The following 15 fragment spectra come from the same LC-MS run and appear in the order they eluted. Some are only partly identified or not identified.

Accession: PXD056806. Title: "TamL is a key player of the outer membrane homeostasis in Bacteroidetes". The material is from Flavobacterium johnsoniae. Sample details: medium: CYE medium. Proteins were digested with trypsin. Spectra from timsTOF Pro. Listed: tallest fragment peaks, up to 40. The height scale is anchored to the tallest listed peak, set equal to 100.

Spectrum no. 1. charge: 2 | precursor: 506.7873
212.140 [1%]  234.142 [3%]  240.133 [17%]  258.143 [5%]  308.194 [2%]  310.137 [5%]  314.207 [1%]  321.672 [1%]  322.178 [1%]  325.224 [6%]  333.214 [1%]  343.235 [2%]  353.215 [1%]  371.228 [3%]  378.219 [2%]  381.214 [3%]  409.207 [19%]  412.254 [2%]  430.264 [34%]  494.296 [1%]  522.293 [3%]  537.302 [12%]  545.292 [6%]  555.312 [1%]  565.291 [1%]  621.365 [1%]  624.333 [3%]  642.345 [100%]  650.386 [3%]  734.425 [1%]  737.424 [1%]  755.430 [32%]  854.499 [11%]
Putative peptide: GTVLPDPVKS, 99%
Precursor error: -0.0 ppm
Share of listed intensity explained: 94%
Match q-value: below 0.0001
Ion assignments:
y2: 234.142
b3-H2O: 240.133
b3: 258.143
internal PDP: 310.137
internal TVL: 314.207
y6 2+: 321.672
internal PVK: 325.224
y3: 333.214
a4: 343.235
b4-H2O: 353.215
b4: 371.228
y7 2+: 378.219
internal PDPV: 409.207
y4-H2O: 412.254
y4: 430.264
internal PDPVK: 537.302
y5: 545.292
b6-H2O: 565.291
y6-H2O: 624.333
y6: 642.345
y7-H2O: 737.424
y7: 755.430
y8: 854.499

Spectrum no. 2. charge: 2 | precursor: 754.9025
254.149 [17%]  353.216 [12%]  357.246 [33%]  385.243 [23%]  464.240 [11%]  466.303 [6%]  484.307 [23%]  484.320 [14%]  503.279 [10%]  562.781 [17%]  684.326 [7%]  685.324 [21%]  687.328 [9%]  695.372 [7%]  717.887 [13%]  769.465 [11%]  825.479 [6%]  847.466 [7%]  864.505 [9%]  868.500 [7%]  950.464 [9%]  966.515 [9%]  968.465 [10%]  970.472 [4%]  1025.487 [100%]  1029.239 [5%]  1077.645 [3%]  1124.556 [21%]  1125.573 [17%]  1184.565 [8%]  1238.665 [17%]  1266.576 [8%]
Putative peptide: GTILVGGNIGYTSEK, 90%
Precursor error: +1.5 ppm
Share of listed intensity explained: 56%
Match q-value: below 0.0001
Ion assignments:
b3-H2O: 254.149
a4: 357.246
b4: 385.243
b5-H2O: 466.303
b5: 484.307
y11 2+: 562.781
b8-NH3: 695.372
b9: 825.479
y9: 968.465
y10: 1025.487
y11: 1124.556

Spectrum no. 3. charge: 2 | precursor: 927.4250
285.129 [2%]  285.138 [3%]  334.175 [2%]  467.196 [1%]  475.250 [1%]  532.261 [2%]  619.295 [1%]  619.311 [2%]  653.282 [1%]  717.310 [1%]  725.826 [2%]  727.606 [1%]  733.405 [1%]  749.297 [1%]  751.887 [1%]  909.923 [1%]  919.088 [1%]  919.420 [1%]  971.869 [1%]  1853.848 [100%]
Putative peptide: HFQFESNMTLSGAAADK, 90%
Precursor error: -3.2 ppm
Share of listed intensity explained: 86%
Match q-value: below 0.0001
Ion assignments:
b2: 285.138
y5: 475.250
y7: 619.311
b11-NH3 2+: 653.282
b13-NH3 2+: 717.310
b13 2+: 725.826
p: 1853.848

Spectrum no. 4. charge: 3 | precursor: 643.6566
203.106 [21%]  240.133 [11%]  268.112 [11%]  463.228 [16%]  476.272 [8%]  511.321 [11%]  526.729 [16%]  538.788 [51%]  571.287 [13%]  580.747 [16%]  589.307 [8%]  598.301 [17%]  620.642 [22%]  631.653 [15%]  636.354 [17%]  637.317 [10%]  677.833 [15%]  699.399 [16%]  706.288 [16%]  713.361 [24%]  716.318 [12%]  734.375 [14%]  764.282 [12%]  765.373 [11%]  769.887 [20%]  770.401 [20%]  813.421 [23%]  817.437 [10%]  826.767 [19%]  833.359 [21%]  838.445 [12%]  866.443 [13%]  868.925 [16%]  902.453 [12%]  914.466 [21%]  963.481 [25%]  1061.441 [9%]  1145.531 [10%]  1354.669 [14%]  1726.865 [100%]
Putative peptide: TTTSLAYDIPGKFEETR, 99%
Precursor error: -2.5 ppm
Share of listed intensity explained: 47%
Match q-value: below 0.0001
Ion assignments:
b2: 203.106
y9 2+: 538.788
y11 2+: 677.833
y12 2+: 713.361
y13 2+: 769.887
y14 2+: 813.421
y7: 866.443
b16-H2O 2+: 868.925
y16 2+: 914.466
y8: 963.481
y11: 1354.669
y15: 1726.865

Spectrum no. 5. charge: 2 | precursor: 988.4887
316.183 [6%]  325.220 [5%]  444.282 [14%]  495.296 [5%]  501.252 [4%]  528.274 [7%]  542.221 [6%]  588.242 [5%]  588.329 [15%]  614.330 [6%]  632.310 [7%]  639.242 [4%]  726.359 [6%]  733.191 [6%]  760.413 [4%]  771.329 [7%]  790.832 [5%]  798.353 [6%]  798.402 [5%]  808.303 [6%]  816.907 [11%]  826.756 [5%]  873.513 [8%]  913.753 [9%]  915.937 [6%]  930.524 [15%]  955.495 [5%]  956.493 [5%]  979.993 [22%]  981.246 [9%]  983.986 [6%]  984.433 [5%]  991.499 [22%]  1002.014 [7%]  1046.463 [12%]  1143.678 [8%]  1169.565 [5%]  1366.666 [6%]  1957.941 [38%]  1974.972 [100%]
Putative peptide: QTNNESC(cam)VLGLATGSSPIK, 90%
Precursor error: -2.6 ppm
Share of listed intensity explained: 25%
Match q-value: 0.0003
Ion assignments:
y4: 444.282
y6: 588.329
y8: 760.413
y16 2+: 816.907
y9: 873.513
y18-NH3 2+: 915.937
y10: 930.524
p-NH3 2+: 979.993
b9: 1046.463

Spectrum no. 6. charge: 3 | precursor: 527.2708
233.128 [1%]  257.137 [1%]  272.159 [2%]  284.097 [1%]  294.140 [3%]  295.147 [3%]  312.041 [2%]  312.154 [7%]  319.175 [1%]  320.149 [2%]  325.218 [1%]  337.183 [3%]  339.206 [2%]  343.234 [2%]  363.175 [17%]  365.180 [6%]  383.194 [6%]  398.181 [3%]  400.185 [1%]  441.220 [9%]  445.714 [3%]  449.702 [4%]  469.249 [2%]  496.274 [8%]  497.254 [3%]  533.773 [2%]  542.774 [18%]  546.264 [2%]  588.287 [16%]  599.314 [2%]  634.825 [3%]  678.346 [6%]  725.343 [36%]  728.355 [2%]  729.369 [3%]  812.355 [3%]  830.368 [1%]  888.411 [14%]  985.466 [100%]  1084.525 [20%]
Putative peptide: LLPGDLSEKFDM(ox)AK, 55%
Ion assignments:
y3: 365.180
internal LPGD: 383.194
b5: 496.274
y9-H2O 2+: 533.773
y9 2+: 542.774
b11-H2O 2+: 599.314
y13-NH3 2+: 725.343
y9: 1084.525

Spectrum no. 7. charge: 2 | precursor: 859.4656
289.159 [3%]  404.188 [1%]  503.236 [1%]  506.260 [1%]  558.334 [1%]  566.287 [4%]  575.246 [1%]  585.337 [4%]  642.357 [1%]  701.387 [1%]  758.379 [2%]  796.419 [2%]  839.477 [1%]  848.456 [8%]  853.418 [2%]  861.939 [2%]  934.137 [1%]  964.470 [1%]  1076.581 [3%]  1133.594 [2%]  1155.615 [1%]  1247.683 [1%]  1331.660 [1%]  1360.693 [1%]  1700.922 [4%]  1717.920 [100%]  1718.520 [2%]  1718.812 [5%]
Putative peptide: KQTNIGLDFALLDNR, 45%; alternatively KQTNLGLDFALLDNR, 45%
Leucine and isoleucine cannot be told apart here.
Ion assignments (top candidate):
y2: 289.159
y3: 404.188
b5: 585.337
b6: 642.357
y6: 701.387
y7: 848.456
y9: 1076.581
y10: 1133.594
p: 1717.920

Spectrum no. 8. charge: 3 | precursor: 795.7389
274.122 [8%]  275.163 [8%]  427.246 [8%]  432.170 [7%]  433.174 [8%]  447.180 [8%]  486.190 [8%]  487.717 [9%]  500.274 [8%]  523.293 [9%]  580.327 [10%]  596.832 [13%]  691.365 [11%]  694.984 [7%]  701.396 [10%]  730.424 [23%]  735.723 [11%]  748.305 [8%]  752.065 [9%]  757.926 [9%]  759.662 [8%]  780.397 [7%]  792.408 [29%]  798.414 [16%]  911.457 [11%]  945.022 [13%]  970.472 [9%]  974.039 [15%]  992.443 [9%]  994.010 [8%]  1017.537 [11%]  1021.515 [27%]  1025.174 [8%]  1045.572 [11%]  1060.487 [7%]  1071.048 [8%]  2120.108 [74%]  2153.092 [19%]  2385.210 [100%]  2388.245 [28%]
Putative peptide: MLVGYASGREEFKDIVDGALSK, 60%
Ion assignments:
y10 2+: 523.293
y11 2+: 596.832
y17 2+: 911.457
y19 2+: 1021.515
y10: 1045.572
y20 2+: 1071.048
p: 2385.210

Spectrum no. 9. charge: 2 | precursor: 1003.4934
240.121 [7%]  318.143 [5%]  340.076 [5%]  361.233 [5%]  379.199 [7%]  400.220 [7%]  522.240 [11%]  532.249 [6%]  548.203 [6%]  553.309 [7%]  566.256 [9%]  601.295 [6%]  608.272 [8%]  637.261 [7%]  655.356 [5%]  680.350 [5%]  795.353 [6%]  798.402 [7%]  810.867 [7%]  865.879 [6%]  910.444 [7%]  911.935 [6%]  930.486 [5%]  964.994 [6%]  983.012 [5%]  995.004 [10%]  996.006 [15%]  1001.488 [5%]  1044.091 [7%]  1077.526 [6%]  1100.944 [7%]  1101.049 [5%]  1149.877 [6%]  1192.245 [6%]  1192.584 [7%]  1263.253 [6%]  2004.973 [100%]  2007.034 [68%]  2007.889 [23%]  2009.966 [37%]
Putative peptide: LTQGNSTINGLLWSDMQK, 60%
Ion assignments:
b4: 400.220
b6: 601.295
y5: 608.272
b8-NH3: 798.402
p-NH3 2+: 995.004
y9: 1077.526

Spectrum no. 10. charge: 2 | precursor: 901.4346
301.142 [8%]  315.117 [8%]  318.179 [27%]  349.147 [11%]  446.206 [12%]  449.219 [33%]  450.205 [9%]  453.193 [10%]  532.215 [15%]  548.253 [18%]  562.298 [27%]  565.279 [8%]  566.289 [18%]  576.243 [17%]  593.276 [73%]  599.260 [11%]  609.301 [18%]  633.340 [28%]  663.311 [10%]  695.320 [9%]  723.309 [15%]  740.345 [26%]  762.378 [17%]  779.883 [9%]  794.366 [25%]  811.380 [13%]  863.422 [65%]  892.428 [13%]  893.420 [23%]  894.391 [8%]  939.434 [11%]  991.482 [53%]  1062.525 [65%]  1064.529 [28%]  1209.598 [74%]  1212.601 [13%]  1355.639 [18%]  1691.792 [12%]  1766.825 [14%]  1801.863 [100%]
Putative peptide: LMSNFFAQTEALMNGK, 99%
Precursor error: +0.4 ppm
Share of listed intensity explained: 72%
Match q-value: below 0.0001
Ion assignments:
y3: 318.179
b4: 446.206
y4: 449.219
y5: 562.298
a5: 565.279
b5-NH3: 576.243
b5: 593.276
y6: 633.340
b6-NH3: 723.309
b6: 740.345
y7: 762.378
b7-NH3: 794.366
b7: 811.380
y8: 863.422
p-H2O 2+: 892.428
b8: 939.434
y9: 991.482
y10: 1062.525
y11: 1209.598
p: 1801.863

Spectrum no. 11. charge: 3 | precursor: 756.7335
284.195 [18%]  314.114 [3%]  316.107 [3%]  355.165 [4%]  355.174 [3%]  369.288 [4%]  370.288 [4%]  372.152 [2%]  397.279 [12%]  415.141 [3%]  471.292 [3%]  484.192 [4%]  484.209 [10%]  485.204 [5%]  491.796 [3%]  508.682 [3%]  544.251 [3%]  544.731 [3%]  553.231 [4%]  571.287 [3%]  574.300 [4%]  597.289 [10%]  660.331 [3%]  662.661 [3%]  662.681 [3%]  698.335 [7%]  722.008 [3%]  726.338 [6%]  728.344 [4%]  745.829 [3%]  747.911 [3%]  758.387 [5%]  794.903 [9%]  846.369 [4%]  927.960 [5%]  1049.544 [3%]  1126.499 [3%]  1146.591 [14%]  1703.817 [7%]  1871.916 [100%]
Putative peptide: no peptide assigned

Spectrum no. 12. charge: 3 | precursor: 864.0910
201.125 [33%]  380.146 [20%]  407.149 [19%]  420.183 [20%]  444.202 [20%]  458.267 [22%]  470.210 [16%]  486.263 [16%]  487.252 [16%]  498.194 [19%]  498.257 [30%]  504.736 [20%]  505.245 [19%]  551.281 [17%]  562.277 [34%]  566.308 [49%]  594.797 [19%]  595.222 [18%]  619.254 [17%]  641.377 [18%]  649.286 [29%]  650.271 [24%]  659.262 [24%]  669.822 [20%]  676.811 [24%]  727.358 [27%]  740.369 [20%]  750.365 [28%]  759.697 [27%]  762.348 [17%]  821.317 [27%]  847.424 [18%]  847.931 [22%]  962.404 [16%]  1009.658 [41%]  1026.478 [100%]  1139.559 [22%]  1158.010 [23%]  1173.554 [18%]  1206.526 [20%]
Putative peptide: EVSGITYFPETNIIYTLEDSGNK, 90%
Precursor error: +1.0 ppm
Share of listed intensity explained: 31%
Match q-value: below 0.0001
Ion assignments:
a2: 201.125
b5: 486.263
y9-H2O 2+: 504.736
y6: 649.286
b7: 750.365
y7: 762.348
y15 2+: 847.424
y15 2+ isotope: 847.931
y9: 1026.478
y10: 1139.559

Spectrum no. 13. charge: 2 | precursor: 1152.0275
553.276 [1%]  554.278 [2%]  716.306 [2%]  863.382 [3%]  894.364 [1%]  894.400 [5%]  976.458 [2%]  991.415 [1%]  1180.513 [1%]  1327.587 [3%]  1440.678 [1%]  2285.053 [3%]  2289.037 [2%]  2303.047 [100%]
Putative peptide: MPLDMQFIFTANPEDYTNR, 90%
Precursor error: +0.3 ppm
Share of listed intensity explained: 94%
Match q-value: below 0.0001
Ion assignments:
y4: 553.276
b6: 716.306
b7: 863.382
y7: 894.400
b8: 976.458
y8-NH3: 991.415
y10: 1180.513
y11: 1327.587
y12: 1440.678
p: 2303.047

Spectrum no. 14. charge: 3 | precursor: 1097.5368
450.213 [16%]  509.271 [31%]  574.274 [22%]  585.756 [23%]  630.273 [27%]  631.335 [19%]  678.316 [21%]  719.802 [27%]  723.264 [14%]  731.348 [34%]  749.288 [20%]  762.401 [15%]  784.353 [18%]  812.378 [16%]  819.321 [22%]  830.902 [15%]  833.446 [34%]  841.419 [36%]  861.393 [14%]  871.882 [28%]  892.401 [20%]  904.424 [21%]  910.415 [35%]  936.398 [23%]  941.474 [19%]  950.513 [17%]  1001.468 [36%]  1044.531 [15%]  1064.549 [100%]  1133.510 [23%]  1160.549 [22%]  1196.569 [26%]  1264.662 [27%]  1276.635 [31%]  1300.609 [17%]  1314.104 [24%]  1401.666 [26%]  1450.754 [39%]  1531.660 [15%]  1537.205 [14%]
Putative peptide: GTM(ox)ALTSPSC(cam)TSFSSPIVWSINNQGMFILK, 60%
Ion assignments:
b7: 678.316
y8: 950.513
y9: 1064.549
y11: 1264.662
y12: 1450.754
b15: 1531.660

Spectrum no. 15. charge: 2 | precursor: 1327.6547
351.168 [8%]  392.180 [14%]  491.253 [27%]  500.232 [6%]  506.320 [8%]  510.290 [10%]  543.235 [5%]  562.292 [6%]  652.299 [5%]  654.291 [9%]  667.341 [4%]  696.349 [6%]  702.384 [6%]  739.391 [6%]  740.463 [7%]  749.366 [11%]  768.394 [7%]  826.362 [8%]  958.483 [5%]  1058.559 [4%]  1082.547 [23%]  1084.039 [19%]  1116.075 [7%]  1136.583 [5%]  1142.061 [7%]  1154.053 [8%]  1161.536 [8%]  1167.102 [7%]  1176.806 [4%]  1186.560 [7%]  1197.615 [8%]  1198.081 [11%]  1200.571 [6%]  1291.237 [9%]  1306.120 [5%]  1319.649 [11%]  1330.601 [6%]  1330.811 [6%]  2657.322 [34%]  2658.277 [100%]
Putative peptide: DYLVPIVADAEAGFGGNLNAFELMK, 60%
Ion assignments:
b3: 392.180
b4: 491.253
y21 2+: 1082.547
y10: 1136.583